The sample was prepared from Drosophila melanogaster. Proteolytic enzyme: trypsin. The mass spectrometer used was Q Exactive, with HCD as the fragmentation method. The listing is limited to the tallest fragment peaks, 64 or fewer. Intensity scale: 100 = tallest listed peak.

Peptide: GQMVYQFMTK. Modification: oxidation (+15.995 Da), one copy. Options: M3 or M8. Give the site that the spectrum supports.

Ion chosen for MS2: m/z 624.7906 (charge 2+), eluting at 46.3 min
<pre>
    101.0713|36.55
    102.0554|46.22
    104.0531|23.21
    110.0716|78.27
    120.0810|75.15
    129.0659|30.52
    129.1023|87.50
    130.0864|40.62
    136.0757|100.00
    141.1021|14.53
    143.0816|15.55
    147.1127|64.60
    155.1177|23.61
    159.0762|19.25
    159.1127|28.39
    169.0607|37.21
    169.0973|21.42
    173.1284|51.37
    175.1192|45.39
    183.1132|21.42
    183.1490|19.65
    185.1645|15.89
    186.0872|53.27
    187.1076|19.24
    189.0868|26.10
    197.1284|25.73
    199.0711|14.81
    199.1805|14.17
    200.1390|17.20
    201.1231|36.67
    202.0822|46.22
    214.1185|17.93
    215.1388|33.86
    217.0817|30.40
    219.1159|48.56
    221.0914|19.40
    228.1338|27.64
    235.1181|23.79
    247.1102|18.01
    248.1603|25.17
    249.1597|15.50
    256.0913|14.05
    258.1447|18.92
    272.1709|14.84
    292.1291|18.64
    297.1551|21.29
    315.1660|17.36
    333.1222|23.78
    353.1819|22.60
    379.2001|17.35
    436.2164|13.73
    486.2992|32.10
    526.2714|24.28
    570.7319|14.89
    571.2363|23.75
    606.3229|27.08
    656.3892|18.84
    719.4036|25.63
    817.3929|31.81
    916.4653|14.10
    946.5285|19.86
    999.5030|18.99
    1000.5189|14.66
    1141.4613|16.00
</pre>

The modification is located at M3, i.e. GQM[Oxidation]VYQFMTK. For b3 at 333.1222, y4 at 526.2714 and y6 at 817.3929, M3 gives a match and placement on M8 gives none.

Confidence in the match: secure, 99%
Annotated peaks: 101.0713 Q immonium, 104.0531 M immonium, 120.0810 F immonium, 129.1023 y1-H2O, 130.0864 y1-NH3, 136.0757 Y immonium, 147.1127 y1, 169.0607 b2-NH3, 186.0872 b2, 248.1603 y2, 333.1222 b3, 379.2001 y3, 526.2714 y4, 817.3929 y6, 916.4653 y7, 999.5030 y8-CH4SO